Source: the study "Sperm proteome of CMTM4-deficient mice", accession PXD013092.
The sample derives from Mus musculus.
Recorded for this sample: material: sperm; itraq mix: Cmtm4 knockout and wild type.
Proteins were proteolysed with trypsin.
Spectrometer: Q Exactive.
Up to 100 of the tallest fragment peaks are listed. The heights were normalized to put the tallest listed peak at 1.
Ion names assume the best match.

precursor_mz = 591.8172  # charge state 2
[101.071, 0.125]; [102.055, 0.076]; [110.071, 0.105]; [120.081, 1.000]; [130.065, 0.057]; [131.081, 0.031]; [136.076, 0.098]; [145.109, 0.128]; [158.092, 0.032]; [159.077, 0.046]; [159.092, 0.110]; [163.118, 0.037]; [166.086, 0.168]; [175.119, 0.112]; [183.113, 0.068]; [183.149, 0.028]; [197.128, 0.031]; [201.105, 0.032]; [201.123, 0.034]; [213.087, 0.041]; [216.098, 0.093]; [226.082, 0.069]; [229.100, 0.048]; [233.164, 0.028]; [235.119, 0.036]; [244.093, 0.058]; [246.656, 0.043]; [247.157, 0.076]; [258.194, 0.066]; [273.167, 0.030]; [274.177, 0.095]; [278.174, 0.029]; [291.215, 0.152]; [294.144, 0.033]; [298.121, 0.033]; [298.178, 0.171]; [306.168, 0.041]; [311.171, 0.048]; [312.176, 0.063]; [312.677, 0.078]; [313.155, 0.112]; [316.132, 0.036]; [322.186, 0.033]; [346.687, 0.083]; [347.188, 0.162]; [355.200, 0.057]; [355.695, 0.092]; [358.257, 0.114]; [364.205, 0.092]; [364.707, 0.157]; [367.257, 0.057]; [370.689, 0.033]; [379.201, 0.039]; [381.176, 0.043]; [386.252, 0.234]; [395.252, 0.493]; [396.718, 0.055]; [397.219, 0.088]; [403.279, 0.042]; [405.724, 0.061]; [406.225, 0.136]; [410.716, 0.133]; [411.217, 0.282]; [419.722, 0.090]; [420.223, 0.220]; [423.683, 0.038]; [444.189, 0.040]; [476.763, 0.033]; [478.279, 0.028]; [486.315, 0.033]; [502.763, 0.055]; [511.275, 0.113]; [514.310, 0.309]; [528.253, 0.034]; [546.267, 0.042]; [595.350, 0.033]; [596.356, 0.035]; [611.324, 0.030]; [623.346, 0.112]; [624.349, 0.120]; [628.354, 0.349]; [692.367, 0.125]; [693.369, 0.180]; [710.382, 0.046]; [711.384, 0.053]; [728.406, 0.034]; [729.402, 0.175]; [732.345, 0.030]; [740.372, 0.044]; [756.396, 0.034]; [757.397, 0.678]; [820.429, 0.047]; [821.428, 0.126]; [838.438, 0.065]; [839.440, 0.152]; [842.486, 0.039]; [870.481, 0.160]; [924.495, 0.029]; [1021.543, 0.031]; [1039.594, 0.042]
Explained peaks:
immonium Q: 101.071
immonium E: 102.055
immonium F: 120.081
tag ion: 145.109
y1: 166.086
b2: 273.167
y2: 313.155
a3: 358.257
b3: 386.252
a4: 486.315
b4: 514.310
b5-NH3: 611.324
b5: 628.354
a6: 729.402
b6-NH3: 740.372
b6: 757.397
a7: 842.486
b7: 870.481
Top hit: (+144.10)-AGLQNELFF
Match probability: 0.99
PTMs: an iTRAQ 4-plex tag on the N-terminus; Elemental formula: C53[13C]3H83N12[15N]O15; Calculated mass: 1181.6203 Da; Error: -0.3 ppm; Matched intensity: 38%; Protein: Zona pellucida-binding protein 1 (Zpbp, Q62522); Protein's organism: Mus musculus; Measured neutral mass: 1181.620 Da; Residues the ladder does not order: A1-G2